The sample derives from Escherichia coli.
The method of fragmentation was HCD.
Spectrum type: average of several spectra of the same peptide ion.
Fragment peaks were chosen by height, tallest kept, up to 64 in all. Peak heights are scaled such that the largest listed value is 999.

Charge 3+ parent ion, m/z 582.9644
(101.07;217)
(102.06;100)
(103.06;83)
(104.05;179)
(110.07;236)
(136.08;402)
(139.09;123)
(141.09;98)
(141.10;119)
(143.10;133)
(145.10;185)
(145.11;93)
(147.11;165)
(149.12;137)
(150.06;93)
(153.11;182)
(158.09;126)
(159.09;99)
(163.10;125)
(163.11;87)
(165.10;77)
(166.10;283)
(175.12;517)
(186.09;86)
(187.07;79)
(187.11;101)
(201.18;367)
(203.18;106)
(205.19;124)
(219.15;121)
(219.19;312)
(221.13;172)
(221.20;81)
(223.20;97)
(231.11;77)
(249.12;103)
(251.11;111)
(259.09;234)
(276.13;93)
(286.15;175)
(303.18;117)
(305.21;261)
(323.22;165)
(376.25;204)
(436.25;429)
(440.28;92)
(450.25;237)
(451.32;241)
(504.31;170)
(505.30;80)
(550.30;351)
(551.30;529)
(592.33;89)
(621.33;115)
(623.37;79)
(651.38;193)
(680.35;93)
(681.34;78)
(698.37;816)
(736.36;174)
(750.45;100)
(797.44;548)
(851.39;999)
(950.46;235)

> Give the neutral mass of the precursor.
The neutral mass is 1745.871 Da, from (m/z − 1.00728) × 3.

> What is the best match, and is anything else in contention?
[iTRAQ8plex]-MNADDVVFTFQR (99%)

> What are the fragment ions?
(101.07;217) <imm(Q)>
(102.06;100) <n/a>
(103.06;83) <n/a>
(104.05;179) <imm(M)>
(110.07;236) <n/a>
(136.08;402) <n/a>
(139.09;123) <n/a>
(141.09;98) <n/a>
(141.10;119) <n/a>
(143.10;133) <n/a>
(145.10;185) <n/a>
(145.11;93) <n/a>
(147.11;165) <n/a>
(149.12;137) <n/a>
(150.06;93) <n/a>
(153.11;182) <n/a>
(158.09;126) <y1-NH3>
(159.09;99) <n/a>
(163.10;125) <n/a>
(163.11;87) <n/a>
(165.10;77) <n/a>
(166.10;283) <n/a>
(175.12;517) <y1>
(186.09;86) <int(NA)>
(187.07;79) <int(AD)>
(187.11;101) <n/a>
(201.18;367) <n/a>
(203.18;106) <n/a>
(205.19;124) <n/a>
(219.15;121) <n/a>
(219.19;312) <n/a>
(221.13;172) <int(FT-CO)>
(221.20;81) <n/a>
(223.20;97) <n/a>
(231.11;77) <int(FT-H2O)>
(249.12;103) <int(FT)>
(251.11;111) <n/a>
(259.09;234) <n/a>
(276.13;93) <int(FQ)>
(286.15;175) <y2-NH3>
(303.18;117) <y2>
(305.21;261) <cleaved tag>
(323.22;165) <n/a>
(376.25;204) <n/a>
(436.25;429) <b1>
(440.28;92) <n/a>
(450.25;237) <y3>
(451.32;241) <n/a>
(504.31;170) <n/a>
(505.30;80) <n/a>
(550.30;351) <b2>
(551.30;529) <y4>
(592.33;89) <n/a>
(621.33;115) <b3>
(623.37;79) <n/a>
(651.38;193) <n/a>
(680.35;93) <y5-H2O>
(681.34;78) <y5-NH3>
(698.37;816) <y5>
(736.36;174) <b4>
(750.45;100) <n/a>
(797.44;548) <y6>
(851.39;999) <b5>
(950.46;235) <b6>

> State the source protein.
Probable ABC transporter periplasmic-binding protein SapA (sapA, Q47622), residues 118 to 129.

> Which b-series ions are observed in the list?
b1, b2, b3, b4, b5 and b6.

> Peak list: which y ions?
y1, y2, y3, y4, y5 and y6.